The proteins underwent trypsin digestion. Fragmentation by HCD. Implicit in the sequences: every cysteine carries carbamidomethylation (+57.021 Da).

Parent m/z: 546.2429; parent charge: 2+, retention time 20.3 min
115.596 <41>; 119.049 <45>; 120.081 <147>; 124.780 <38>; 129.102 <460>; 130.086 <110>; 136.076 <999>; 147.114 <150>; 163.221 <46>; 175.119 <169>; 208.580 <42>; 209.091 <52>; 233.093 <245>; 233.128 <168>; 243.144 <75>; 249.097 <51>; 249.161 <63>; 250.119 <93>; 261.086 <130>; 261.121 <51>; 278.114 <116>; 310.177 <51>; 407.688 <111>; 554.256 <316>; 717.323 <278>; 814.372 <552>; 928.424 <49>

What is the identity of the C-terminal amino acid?
That is arginine (R).

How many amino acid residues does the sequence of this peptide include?
Residue count: 8.

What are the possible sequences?
1. YNPYSYER - 98%

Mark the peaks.
imm. Y = 136.076 | y(6) = 814.372 | y(4) = 554.256 | y(5) = 717.323 | y(1) = 175.119 | b(2)-NH3 = 261.086 | b(2) = 278.114 | y(6)^2 = 407.688 | a(2) = 250.119 | y(7) = 928.424

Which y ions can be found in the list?
y1, y4, y5, y6 and y7.

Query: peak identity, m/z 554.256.
m/z 554.256 = y(4); the last 4 residues (SYER), charge 1+.

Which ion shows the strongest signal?
Identity of m/z 136.076: imm. Y - the immonium ion of tyrosine.